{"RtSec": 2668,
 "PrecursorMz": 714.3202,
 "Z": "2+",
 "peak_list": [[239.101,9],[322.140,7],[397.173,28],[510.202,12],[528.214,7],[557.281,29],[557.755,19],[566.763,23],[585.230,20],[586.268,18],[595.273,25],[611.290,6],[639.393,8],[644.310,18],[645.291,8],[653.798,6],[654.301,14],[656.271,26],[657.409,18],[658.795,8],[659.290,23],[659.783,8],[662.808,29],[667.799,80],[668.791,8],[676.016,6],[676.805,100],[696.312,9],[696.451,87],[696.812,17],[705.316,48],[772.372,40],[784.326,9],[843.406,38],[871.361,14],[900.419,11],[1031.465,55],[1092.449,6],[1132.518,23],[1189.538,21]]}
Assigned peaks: 239.101 is y2 +YG, 397.173 is y4 +TG, 528.214 is y5 +M, 585.230 is y6 +G, 656.271 is y7 +A, 784.326 is y8 +Q, 871.361 is y9 +S, 557.281 is b6, 644.310 is b7 +S, 772.372 is b8 +Q, 843.406 is b9 +A, 900.419 is b10 +G, 1031.465 is b11 +M, 1132.518 is b12 +T, 566.763 is b12 2+, 1189.538 is b13 +G, 595.273 is b13 2+, 676.805 is b14 2+ +Y, 510.202 is y5-H2O, 557.755 is b12-H2O 2+, 586.268 is b13-H2O 2+, 667.799 is b14-H2O 2+, 705.316 is prec-H2O 2+, 322.140 is internal-TGY
Sequence: GTNRGASQAGMTGYG
Assignment confidence: high, 99%
Modified residues: none
Calculated mass: 1426.6259 Da
Mass error: -0.1 ppm
Explained intensity: 72%
Protein match: Transgelin-2 (TAGLN2, P37802)
Protein's organism: Homo sapiens
Measured neutral mass: 1426.626 Da
Order taken from the database: G1-A6

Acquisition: The sample derives from Homo sapiens. Recorded for this sample: material: peripheral blood mononuclear cells; clinical group: acute myeloid leukemia; extract: HLA-bound peptides (immunoprecipitation). Enzyme: none (no digestion step). Ion dissociation was performed by CID.